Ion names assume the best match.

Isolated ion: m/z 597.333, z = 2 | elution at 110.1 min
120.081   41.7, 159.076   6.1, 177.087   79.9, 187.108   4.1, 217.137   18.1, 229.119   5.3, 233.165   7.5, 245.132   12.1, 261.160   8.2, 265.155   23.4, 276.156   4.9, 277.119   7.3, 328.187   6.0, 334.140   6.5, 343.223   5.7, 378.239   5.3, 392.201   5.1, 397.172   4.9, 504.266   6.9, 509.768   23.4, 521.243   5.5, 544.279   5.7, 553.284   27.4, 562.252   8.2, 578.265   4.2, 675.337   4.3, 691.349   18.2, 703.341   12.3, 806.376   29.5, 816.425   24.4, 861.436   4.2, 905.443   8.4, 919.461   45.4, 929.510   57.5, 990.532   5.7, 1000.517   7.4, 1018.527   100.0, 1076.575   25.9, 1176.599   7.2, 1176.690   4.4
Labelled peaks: 265.155 [y2 +FV], 378.239 [y3 +L], 261.160 [b2 +FL], 703.341 [b6], 816.425 [b7 +I], 929.510 [b8 +L], 1076.575 [b9 +F], 233.165 [a2], 120.081 [imm. F]
Proposed peptides:
1. FLDQQAILFV (99%)
Modifications: none
Monoisotopic mass: 1192.6492 Da
Matched intensity: 30%
Backbone bonds with an ion: 5 of 9
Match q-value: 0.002
Probably co-isolated: MLFEGLDLVSA (2+), giving 177.087 [y2], 245.132 [b2], 276.156 [y3], 392.201 [b3], 504.266 [y5], 521.243 [b4], 578.265 [b5], 691.349 [b6], 806.376 [b7], 919.461 [b8], 1018.527 [b9]

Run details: The sample comes from Homo sapiens. Sample conditions: run type: fraction series; strain: SK-N-MC expressing HLA-A*02:01; material: cells; health: Ewing sarcoma; treatment: untreated; extract: HLA class I peptides (bb7.2 immunoprecipitation); fraction: 1. A protease was not used on the sample before the peptides were measured. Analysis was carried out on Orbitrap Fusion.